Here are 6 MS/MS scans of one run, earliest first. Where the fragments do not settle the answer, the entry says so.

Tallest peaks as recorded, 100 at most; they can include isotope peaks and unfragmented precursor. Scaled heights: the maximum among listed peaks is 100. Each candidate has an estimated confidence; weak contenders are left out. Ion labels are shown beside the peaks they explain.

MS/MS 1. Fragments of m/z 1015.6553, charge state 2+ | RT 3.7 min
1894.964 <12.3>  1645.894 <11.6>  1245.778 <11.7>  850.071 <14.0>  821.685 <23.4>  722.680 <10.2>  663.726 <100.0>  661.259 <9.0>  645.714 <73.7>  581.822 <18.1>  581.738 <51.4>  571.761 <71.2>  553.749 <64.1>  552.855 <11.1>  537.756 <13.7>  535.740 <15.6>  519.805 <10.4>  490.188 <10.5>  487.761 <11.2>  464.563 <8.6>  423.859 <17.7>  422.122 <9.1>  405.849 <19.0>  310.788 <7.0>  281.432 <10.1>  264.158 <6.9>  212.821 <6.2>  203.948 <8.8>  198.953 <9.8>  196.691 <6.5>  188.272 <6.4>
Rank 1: unassigned

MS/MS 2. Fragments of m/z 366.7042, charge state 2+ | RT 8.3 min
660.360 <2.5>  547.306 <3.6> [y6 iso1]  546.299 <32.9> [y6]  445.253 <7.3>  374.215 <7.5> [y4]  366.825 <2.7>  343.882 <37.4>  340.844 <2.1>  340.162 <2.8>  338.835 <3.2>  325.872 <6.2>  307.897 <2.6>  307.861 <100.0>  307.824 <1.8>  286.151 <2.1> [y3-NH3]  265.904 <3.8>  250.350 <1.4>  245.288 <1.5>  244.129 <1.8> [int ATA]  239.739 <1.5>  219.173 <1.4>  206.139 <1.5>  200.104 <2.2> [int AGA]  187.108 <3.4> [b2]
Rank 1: VSATAGAR 0.85
Modifications: none | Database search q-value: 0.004 | Protein's organism: Homo sapiens | Order taken from the database: V1-S2, A3-T4, A5-R8

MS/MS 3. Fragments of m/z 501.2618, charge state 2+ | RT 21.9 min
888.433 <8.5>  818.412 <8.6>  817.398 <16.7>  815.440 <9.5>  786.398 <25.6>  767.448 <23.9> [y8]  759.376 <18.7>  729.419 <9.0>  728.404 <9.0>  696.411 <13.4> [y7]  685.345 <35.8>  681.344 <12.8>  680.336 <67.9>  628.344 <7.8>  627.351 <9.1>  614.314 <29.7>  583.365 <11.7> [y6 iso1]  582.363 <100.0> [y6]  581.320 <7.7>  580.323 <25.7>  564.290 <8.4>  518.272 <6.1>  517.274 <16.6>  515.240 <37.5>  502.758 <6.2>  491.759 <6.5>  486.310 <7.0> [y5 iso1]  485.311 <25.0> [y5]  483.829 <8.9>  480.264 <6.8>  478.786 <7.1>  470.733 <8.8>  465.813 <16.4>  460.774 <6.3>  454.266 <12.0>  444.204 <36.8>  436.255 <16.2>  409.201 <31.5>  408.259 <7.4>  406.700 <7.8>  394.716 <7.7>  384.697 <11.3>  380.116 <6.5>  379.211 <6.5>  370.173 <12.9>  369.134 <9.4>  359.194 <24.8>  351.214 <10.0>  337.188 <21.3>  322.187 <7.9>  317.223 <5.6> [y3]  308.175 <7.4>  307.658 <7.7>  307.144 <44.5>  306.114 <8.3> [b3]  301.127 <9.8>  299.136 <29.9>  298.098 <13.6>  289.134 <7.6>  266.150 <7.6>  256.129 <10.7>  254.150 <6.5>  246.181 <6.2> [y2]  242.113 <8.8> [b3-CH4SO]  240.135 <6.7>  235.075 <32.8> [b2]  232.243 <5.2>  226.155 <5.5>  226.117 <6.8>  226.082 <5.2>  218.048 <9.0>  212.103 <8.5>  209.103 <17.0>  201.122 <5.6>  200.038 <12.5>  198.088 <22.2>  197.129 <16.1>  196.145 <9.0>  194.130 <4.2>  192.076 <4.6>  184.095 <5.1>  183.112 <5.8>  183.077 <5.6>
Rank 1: SM[Oxidation]ANPPAAVK 0.99
Modifications: oxidation on M2 | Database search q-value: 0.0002 | Protein's organism: Homo sapiens | Order taken from the database: S1-M2, P6-A7, V9-K10

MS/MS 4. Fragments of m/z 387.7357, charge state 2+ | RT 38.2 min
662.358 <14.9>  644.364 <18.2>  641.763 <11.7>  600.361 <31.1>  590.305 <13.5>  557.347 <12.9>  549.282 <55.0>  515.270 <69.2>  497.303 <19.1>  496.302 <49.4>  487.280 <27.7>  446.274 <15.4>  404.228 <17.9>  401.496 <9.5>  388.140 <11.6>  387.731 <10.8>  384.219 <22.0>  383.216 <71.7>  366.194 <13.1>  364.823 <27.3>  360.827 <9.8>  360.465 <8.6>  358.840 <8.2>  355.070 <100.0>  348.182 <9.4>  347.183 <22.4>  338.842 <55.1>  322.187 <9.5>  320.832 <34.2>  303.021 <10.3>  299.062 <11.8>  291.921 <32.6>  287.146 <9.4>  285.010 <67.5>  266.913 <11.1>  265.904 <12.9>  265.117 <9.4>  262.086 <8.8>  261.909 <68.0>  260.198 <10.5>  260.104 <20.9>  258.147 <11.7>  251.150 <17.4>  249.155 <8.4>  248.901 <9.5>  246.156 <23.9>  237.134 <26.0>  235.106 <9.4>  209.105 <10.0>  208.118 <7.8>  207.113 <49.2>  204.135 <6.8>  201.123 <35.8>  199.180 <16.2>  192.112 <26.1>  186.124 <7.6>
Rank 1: none found

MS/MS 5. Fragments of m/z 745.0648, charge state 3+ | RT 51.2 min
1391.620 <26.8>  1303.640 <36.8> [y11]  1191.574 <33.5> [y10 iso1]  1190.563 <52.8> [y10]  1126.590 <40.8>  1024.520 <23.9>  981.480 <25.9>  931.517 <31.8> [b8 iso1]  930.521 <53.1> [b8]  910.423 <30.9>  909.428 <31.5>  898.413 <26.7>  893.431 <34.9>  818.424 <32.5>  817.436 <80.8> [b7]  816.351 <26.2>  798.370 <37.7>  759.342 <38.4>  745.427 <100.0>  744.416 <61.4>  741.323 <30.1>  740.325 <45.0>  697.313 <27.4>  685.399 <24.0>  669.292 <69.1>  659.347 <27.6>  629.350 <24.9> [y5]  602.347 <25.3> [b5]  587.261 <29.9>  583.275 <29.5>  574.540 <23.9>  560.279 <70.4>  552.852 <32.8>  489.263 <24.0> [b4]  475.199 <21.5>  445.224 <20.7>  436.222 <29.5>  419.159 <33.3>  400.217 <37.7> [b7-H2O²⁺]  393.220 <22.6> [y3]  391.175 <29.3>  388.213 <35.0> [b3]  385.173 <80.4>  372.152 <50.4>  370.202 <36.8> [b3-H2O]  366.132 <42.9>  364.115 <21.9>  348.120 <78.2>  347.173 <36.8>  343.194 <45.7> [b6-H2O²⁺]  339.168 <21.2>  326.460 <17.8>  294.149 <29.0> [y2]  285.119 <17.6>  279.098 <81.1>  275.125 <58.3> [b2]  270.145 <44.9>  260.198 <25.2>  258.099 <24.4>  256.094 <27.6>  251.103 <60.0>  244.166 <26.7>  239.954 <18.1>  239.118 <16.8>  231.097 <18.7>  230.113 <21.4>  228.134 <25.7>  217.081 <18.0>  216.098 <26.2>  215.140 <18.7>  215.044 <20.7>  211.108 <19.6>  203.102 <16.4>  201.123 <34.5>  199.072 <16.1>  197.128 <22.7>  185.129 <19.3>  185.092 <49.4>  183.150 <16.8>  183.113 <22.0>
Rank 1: HHITLTNLITEETTHVVM[Oxidation]K 0.99
Modifications: oxidation on M18 | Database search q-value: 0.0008 | Protein's organism: Homo sapiens | Order taken from the database: T6-N7, T10-T14, H15-V16, M18-K19

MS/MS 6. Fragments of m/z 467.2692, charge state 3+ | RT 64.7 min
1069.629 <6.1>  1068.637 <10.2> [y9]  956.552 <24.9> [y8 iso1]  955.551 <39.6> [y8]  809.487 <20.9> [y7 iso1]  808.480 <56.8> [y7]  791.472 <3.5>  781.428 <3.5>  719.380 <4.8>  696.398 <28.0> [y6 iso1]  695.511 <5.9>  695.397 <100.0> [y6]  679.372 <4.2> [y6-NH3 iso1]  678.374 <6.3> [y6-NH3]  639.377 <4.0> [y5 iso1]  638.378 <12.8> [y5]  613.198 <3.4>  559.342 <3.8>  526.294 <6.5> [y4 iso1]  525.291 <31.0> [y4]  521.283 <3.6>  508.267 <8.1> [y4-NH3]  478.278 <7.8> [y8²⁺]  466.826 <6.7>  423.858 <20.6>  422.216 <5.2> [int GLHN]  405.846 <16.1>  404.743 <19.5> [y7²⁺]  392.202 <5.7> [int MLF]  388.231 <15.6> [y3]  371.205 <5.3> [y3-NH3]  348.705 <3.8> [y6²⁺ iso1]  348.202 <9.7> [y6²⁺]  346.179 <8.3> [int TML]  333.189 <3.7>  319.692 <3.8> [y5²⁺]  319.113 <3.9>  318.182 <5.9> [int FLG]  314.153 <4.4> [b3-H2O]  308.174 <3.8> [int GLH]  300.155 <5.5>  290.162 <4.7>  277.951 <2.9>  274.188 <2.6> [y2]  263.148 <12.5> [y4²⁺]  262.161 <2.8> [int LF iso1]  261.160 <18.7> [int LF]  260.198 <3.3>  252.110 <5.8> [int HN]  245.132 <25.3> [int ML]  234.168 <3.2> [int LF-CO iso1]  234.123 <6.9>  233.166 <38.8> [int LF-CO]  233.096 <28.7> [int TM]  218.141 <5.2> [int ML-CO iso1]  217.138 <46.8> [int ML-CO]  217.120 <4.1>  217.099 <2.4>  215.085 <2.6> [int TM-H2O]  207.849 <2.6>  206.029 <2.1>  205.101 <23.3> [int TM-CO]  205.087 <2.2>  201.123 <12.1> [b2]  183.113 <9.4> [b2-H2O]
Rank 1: VTMLFLGLHNVR 0.99
Modifications: none | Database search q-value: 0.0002 | Protein's organism: Homo sapiens | Order taken from the database: V1-T2, V11-R12

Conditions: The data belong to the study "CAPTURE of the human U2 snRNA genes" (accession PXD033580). Source organism: Homo sapiens. Cleaved with trypsin. Fragmentation: HCD; instrument: Q Exactive.